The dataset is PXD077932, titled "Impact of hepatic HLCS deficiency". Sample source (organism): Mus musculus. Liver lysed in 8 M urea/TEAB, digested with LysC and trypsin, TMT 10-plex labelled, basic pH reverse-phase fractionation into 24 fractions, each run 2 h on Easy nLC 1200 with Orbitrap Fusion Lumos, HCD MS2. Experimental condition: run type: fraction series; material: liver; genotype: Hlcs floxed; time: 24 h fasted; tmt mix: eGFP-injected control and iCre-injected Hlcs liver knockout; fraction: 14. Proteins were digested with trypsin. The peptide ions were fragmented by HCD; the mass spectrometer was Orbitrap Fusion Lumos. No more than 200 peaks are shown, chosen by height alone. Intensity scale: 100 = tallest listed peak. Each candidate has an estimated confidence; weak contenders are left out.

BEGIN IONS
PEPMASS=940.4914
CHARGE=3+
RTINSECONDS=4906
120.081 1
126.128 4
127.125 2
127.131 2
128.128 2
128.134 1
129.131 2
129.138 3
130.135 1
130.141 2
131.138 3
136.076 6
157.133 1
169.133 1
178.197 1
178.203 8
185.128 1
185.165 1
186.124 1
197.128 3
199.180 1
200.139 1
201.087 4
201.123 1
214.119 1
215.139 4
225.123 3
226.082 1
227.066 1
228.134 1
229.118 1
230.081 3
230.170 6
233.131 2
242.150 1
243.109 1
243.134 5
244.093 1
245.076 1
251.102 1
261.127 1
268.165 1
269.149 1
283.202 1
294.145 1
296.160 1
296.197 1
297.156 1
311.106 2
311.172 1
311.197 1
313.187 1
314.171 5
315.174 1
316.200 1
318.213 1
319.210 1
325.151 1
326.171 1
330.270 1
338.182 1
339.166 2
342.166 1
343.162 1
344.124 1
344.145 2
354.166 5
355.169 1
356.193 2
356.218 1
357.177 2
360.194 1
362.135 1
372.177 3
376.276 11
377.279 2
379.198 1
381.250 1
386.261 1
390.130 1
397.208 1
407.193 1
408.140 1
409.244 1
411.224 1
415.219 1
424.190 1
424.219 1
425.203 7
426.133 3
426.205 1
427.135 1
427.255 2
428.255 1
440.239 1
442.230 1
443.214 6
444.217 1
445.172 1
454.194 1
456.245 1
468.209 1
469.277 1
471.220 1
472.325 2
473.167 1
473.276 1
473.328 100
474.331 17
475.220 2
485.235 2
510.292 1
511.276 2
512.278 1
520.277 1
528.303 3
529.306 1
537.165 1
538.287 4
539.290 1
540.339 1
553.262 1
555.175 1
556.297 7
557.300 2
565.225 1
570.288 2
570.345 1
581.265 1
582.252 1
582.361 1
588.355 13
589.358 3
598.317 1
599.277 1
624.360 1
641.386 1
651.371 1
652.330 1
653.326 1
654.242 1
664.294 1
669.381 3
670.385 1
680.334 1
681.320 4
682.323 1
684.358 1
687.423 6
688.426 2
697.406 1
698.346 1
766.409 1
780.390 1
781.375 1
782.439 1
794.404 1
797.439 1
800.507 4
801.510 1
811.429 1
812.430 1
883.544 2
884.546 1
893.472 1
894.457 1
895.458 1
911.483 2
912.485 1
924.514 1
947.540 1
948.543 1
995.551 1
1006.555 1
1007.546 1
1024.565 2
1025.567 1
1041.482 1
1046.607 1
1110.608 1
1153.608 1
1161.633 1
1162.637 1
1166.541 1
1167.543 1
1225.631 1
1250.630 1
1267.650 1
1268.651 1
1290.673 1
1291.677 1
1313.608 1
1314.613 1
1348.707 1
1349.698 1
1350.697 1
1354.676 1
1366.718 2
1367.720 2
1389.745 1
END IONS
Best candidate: ELEALIQNLENVVEDYM(+15.99)LVDPK(+229.16) (0.99)
Molecular formula: C122[13C]4H204N27[15N]O42S | Matched intensity: 82% | Bonds covered: 20 of 21 | Protein: Vigilin (Hdlbp, Q8VDJ3) | Position in protein: 789-810 | Species: Mus musculus | Observed mass: 2818.452 Da | Residues the ladder does not order: E1-L2
Ion assignments: 126.128 is reporter, 127.125 is reporter, 127.131 is reporter, 128.128 is reporter, 128.134 is reporter, 129.131 is reporter, 129.138 is reporter, 130.135 is reporter, 130.141 is reporter, 131.138 is reporter, 136.076 is Y immonium, 157.133 is int(AL-CO), 185.128 is int(AL), 186.124 is int(NV-CO), 200.139 is int(NL-CO), 201.087 is int(EA), 201.123 is int(VE-CO), 214.119 is int(NV), 215.139 is a2, 225.123 is b2-H2O, 226.082 is int(EN-H2O), 227.066 is int(ED-H2O), 228.134 is int(NL), 229.118 is int(VE), 230.170 is tag ion, 233.131 is int(M(+15.99)L-CO), 242.150 is int(IQ), 243.109 is int(QN), 243.134 is b2, 244.093 is int(EN), 245.076 is int(ED), 261.127 is int(M(+15.99)L), 296.160 is int(LEA-H2O), 311.106 is int(YM(+15.99)), 313.187 is int(NVV), 314.171 is int(LEA), 315.174 is int(LEA) iso1, 325.151 is int(ENV-H2O), 339.166 is int(NLE-H2O), 343.162 is int(ENV), 344.145 is int(VED), 354.166 is b3-H2O, 355.169 is b3-H2O iso1, 356.193 is int(IQN), 357.177 is int(NLE), 360.194 is int(M(+15.99)LV), 372.177 is b3, 376.276 is y1, 377.279 is y1 iso1, 390.130 is int(EDY-H2O), 408.140 is int(EDY), 415.219 is a4, 424.190 is int(YM(+15.99)L), 425.203 is b4-H2O, 426.133 is int(DYM(+15.99)), 426.205 is b4-H2O iso1, 427.135 is int(DYM(+15.99)) iso1, 427.255 is int(LEAL), 428.255 is int(LEAL) iso1, 442.230 is int(ENVV), 443.214 is b4, 444.217 is b4 iso1, 456.245 is int(LENV), 469.277 is int(LIQN), 471.220 is int(NLEN), 473.328 is y2, 474.331 is y2 iso1, 475.220 is int(M(+15.99)LVD), 485.235 is int(QNLE), 528.303 is a5, 529.306 is a5 iso1, 538.287 is b5-H2O, 539.290 is b5-H2O iso1, 555.175 is int(EDYM(+15.99)), 556.297 is b5, 557.300 is b5 iso1, 570.345 is y3-H2O, 588.355 is y3, 589.358 is y3 iso1, 641.386 is a6, 651.371 is b6-H2O, 669.381 is b6, 670.385 is b6 iso1, 687.423 is y4, 688.426 is y4 iso1, 797.439 is b7, 800.507 is y5, 801.510 is y5 iso1, 883.544 is y6-CH4SO, 884.546 is y6-CH4SO iso1, 893.472 is b8-H2O, 894.457 is b8-NH3, 895.458 is b8-NH3 iso1, 911.483 is b8, 912.485 is b8 iso1, 947.540 is y6, 948.543 is y6 iso1, 1006.555 is b9-H2O, 1007.546 is b9-NH3, 1024.565 is b9, 1025.567 is b9 iso1, 1046.607 is y7-CH4SO, 1110.608 is y7, 1153.608 is b10, 1161.633 is y8-CH4SO, 1162.637 is y8-CH4SO iso1, 1225.631 is y8, 1250.630 is b11-NH3, 1267.650 is b11, 1268.651 is b11 iso1, 1290.673 is y9-CH4SO, 1291.677 is y9-CH4SO iso1, 1348.707 is b12-H2O, 1349.698 is b12-NH3, 1350.697 is b12-NH3 iso1, 1354.676 is y9, 1366.718 is b12, 1367.720 is b12 iso1, 1389.745 is y10-CH4SO